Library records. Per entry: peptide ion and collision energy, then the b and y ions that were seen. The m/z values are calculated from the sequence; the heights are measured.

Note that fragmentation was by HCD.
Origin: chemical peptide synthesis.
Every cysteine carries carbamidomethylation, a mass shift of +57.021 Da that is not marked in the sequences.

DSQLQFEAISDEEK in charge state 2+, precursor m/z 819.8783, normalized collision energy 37
147.113:20 y1
203.066:34 b2
276.155:26 y2
331.125:65 b3
405.198:24 y3
444.209:24 b4
520.225:29 y4
572.267:7 b5
607.257:100 y5
719.336:2 b6
720.341:33 y6
791.378:39 y7
920.421:27 y8
1067.489:37 y9
1195.548:11 y10
1308.632:7 y11

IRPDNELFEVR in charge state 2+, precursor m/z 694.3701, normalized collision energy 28
175.119:27 y1
270.192:34 b2
274.187:89 y2
403.230:1 y3
419.725:2 b7++
482.272:54 b4
493.259:2 b8++
550.298:4 y4
557.780:6 b9++
559.777:27 y9++
637.828:4 y10++
663.382:14 y5
725.358:13 b6
792.425:3 y6
838.442:11 b7
906.468:56 y7
985.510:12 b8
1021.495:5 y8
1114.553:91 b9
1118.548:100 y9
1213.621:17 b10

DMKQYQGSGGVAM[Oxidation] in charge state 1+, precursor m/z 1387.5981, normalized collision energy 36
166.053:16 y1
237.090:51 y2
247.075:6 b2
336.159:9 y3
375.170:32 b3
393.180:12 y4
450.202:13 y5
503.228:100 b4
537.234:8 y6
594.255:30 y7
666.292:62 b5
722.314:28 y8
794.350:49 b6
851.372:20 b7
885.377:20 y9
938.404:15 b8
995.425:16 b9
1013.436:4 y10
1052.447:17 b10
1141.531:12 y11
1151.515:31 b11
1222.552:25 b12
1272.571:7 y12

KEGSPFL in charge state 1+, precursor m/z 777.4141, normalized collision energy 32
258.145:9 b2
279.170:20 y2
315.166:6 b3
376.223:100 y3
402.198:45 b4
463.255:14 y4
499.251:8 b5
520.277:5 y5
646.320:25 b6

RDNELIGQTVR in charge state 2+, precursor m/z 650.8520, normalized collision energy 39
175.119:100 y1
272.135:30 b2
274.187:12 y2
314.656:5 b5++
371.198:4 b6++
375.235:6 y3
386.178:7 b3
399.709:1 b7++
503.294:4 y4
515.221:43 b4
560.315:35 y5
628.305:52 b5
673.399:27 y6
741.389:39 b6
786.483:31 y7
798.410:27 b7
915.526:12 y8
926.469:22 b8
1027.517:13 b9
1029.569:29 y9
1126.585:7 b10
1144.596:24 y10

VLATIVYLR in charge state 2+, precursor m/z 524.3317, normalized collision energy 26
175.119:2 y1
213.160:45 b2
284.197:9 b3
288.203:2 y2
332.213:2 y5++
382.737:1 y6++
385.245:6 b4
451.266:9 y3
498.329:2 b5
550.335:28 y4
663.419:17 y5
764.466:32 y6
835.504:100 y7
948.588:8 y8

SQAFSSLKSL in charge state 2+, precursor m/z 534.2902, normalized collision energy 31
132.102:5 y1
216.098:100 b2
219.134:15 y2
287.135:44 b3
347.229:22 y3
434.203:3 b4
460.313:5 y4
521.235:1 b5
547.345:9 y5
634.377:25 y6
781.445:22 y7
852.483:44 y8
936.479:2 b9

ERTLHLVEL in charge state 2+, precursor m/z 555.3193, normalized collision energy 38
132.102:4 y1
261.145:2 y2
286.151:2 b2
305.682:11 y5++
319.174:100 b5++
362.224:4 y6++
375.716:29 b6++
387.199:3 b3
425.251:6 b7++
489.772:3 b8++
500.283:28 b4
610.356:3 y5
637.342:86 b5
723.440:4 y6
750.426:14 b6
849.494:3 b7

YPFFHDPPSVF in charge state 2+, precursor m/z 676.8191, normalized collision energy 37
166.086:83 y1
261.123:16 b2
265.155:17 y2
404.177:10 b6++
408.192:10 b3
449.239:8 y4
452.703:9 b7++
546.292:42 y5
555.260:9 b4
692.319:16 b5
807.346:100 b6
904.399:12 b7
1088.484:14 b9

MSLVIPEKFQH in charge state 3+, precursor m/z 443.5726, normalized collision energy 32
156.077:28 y1
219.080:11 b2
284.135:7 y2
332.164:5 b3
393.201:65 y6++
431.204:17 y3
449.743:11 y7++
555.819:1 y9++
559.299:19 y4
599.335:2 y10++
688.341:11 y5
785.394:100 y6
898.478:15 y7
997.547:3 y8